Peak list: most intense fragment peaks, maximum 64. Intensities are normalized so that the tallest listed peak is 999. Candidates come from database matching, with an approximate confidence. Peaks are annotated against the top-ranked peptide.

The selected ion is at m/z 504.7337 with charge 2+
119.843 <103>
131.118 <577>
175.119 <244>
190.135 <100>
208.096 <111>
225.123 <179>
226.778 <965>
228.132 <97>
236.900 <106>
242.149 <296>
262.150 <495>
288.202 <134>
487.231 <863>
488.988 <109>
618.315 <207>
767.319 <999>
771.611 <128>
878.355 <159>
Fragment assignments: 175.12 y1+, 262.15 y2+, 618.32 y5+, 767.32 y6+, 242.15 b2+, 487.23 y4-H2O+, 878.36 y7-NH3+, 225.12 b2-NH3+, 228.13 int(LN)
Putative peptide: LQC(+45.99)LNESR
Assignment confidence: almost certain, 98%
Close rivals: nothing close
PTMs: methylthio (MMTS) blocking on C3
Chemical formula: C39H69N13O14S2
Calculated mass: 1007.4528 Da
Error: +0.0 ppm
Share of listed intensity explained: 60%
Cleavages seen: 4 of 7
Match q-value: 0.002
Residues whose order the peaks leave open: L1-Q2, L4-E6

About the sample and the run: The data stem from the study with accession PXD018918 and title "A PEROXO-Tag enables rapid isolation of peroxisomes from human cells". Origin (species): Homo sapiens. Experimental condition: strain: HEK293T; material: whole-cell lysate; extract: none (whole-cell digest); pool: Control-PEROXO and HA-PEROXO cells combined, high pH fractionated. Protease for the digest: trypsin. What were the spectra measured on? Q Exactive HF-X.